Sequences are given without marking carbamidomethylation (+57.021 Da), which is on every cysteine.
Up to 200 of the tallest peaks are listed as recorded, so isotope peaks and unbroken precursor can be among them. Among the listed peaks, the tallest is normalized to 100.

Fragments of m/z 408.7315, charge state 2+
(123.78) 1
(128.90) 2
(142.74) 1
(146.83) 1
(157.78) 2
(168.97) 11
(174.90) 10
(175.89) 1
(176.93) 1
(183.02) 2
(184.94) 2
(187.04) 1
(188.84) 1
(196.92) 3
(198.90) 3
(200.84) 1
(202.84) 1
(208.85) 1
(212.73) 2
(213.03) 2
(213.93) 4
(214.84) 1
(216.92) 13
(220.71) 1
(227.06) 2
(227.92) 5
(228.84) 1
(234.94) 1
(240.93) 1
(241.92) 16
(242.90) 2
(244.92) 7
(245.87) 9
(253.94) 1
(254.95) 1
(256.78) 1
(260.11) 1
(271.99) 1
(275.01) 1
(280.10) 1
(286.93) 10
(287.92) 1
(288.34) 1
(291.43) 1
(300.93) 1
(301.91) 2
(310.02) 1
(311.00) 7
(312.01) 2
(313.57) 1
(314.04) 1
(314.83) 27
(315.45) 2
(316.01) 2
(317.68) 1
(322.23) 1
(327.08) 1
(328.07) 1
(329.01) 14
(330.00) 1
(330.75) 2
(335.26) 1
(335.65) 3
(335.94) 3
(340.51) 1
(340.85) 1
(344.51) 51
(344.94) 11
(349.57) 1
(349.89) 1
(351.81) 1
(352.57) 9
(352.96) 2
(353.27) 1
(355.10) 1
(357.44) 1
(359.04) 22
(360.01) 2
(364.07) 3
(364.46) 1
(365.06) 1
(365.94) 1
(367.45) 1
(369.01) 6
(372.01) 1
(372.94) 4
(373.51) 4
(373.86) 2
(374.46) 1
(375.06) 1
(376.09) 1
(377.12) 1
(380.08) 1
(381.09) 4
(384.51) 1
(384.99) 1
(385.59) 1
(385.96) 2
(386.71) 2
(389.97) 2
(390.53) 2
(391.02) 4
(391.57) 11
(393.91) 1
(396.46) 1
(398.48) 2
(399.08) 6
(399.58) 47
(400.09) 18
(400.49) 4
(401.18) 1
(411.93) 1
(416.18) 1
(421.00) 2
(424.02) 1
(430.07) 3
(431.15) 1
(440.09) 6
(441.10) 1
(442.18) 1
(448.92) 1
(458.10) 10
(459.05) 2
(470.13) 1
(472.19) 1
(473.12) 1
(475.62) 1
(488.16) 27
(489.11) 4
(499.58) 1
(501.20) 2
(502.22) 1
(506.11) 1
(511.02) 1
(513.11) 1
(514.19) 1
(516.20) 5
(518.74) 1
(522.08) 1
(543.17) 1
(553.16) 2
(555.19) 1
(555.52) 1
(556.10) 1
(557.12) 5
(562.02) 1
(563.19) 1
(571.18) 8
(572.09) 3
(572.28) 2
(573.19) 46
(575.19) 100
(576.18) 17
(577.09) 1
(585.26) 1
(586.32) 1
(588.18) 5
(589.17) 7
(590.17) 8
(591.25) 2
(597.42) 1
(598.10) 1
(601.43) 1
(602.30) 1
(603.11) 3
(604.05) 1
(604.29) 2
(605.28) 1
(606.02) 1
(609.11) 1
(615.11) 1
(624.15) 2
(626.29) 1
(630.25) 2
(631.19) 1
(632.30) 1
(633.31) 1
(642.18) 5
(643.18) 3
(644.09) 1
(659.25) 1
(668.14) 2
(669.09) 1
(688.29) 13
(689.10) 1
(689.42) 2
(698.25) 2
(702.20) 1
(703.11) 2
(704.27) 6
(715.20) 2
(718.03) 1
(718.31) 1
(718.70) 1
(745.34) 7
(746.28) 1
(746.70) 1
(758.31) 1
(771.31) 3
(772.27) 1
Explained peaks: 174.90 y1 +R, 359.04 y3 +IA, 488.16 y4 +E, 575.19 y5 +S, 688.29 y6 +I, 344.51 y6^2, 745.34 y7 +G, 128.90 b2 +AG, 241.92 b3 +I, 329.01 b4 +S, 458.10 b5 +E, 571.18 b6 +I, 642.18 b7 +A, 557.12 y5-18, 311.00 b4-18, 440.09 b5-18, 553.16 b6-18, 213.93 a3, 430.07 a5, 399.58 p-18^2, 360.01 y3 iso1, 441.10 b5-18 iso1, 459.05 b5 iso1, 489.11 y4 iso1, 572.09 b6 iso1, 576.18 y5 iso1, 689.10 y6 iso1, 746.28 y7 iso1
Peptide: AGISEIAR (0.90); alternatively AGLSEIAR (0.10)
Leucine and isoleucine cannot be told apart here.
Elemental formula: C34H61N11O12
Calculated monoisotopic mass: 815.4501 Da
Error: -2.0 ppm
Explained intensity: 48%
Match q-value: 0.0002
Precursor neutral mass: 815.448 Da

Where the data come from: The origin of the sample is Rhizobium cf. leguminosarum. Recorded for this sample: material: whole cell lysate; treatment: sulfoquinovose. Digestion protease: trypsin. Spectra from LTQ Orbitrap Elite, fragmentation method CID. Fragments were measured at unit resolution, so match them within 0.5 m/z.